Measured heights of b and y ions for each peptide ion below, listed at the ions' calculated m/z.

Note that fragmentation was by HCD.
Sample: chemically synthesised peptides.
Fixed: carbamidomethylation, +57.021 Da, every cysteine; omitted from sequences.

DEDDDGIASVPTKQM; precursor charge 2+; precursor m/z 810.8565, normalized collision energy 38
150.058 → 70 y1;
245.077 → 450 b2;
278.117 → 220 y2;
360.104 → 190 b3;
406.212 → 420 y3;
475.131 → 130 b4;
507.260 → 140 y4;
590.158 → 40 b5;
604.312 → 1000 y5;
647.179 → 170 b6;
703.381 → 120 y6;
760.263 → 50 b7;
790.413 → 30 y7;
861.450 → 90 y8

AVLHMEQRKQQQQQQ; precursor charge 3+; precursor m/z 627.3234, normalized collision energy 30
147.076 → 910 y1;
171.113 → 1000 b2;
275.135 → 120 y2;
284.197 → 70 b3;
403.194 → 50 y3;
421.256 → 140 b4;
483.253 → 40 b8^2;
536.286 → 110 y8^2;
547.300 → 50 b9^2;
600.316 → 40 y9^2;
664.837 → 50 y10^2;
675.359 → 120 b11^2;
730.357 → 290 y11^2;
739.388 → 210 b12^2;
798.887 → 450 y12^2;
803.418 → 410 b13^2;
855.429 → 350 y13^2;
867.447 → 440 b14^2

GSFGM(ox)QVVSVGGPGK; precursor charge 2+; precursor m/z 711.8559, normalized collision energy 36
145.061 → 20 b2;
147.113 → 120 y1;
204.134 → 110 y2;
292.129 → 50 b3;
301.187 → 620 y3;
349.151 → 80 b4;
358.208 → 400 y4;
415.230 → 1000 y5;
496.186 → 50 b5;
514.298 → 280 y6;
566.295 → 10 y12^2;
601.330 → 810 y7;
700.399 → 860 y8;
723.313 → 20 b7;
799.467 → 440 y9;
927.526 → 240 y10;
1074.561 → 30 y11;
1131.583 → 80 y12

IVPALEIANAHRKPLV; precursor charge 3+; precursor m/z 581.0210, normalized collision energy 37
118.086 → 70 y1;
213.160 → 460 b2;
231.170 → 80 y2;
328.223 → 420 y3;
375.243 → 30 y6^2;
410.761 → 40 y7^2;
456.318 → 170 y4;
467.783 → 100 y8^2;
503.301 → 300 y9^2;
559.843 → 460 y10^2;
612.419 → 290 y5;
624.365 → 500 y11^2;
680.907 → 1000 y12^2;
716.425 → 980 y13^2;
749.478 → 410 y6;
755.946 → 60 b14^2;
764.952 → 770 y14^2;
820.515 → 350 y7;
934.558 → 490 y8;
1005.595 → 720 y9;
1118.679 → 300 y10;
1247.722 → 210 y11;
1360.806 → 40 y12